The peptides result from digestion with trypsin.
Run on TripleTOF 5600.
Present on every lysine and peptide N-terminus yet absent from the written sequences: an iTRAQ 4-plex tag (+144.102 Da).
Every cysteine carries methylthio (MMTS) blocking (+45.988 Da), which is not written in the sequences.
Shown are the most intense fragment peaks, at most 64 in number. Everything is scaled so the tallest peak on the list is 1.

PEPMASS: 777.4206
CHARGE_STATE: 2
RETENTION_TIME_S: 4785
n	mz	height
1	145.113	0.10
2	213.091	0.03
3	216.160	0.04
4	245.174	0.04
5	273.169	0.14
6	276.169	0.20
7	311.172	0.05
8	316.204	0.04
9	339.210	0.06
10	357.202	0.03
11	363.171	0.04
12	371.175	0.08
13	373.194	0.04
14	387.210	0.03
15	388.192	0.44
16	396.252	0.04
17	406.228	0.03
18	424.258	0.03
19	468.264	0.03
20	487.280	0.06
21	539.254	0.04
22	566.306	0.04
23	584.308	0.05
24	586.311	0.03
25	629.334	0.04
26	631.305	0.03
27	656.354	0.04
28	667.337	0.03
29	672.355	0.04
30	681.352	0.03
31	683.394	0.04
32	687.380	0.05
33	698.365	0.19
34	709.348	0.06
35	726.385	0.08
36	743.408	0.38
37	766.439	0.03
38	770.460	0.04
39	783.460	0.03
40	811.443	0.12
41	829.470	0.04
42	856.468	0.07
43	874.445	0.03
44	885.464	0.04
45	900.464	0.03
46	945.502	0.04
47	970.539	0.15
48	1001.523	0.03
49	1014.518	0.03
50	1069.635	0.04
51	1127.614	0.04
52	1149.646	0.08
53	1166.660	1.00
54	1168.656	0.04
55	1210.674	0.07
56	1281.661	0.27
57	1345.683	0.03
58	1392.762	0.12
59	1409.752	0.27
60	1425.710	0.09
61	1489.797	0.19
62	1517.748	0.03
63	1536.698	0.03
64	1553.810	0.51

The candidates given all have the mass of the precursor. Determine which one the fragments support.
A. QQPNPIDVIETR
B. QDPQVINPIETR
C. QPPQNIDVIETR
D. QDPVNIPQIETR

Chosen: D (QDPVNIPQIETR).

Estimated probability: 99%
Annotation: 276.169 y2; 743.408 y6; 970.539 y8; 1166.660 y10; 1281.661 y11; 273.169 b1; 388.192 b2; 584.308 b4; 698.365 b5; 811.443 b6; 1149.646 b9; 629.334 y5-17; 726.385 y6-17; 371.175 b2-17; 566.306 b4-18; 245.174 a1; 311.172 PVN internal; 424.258 PVNI internal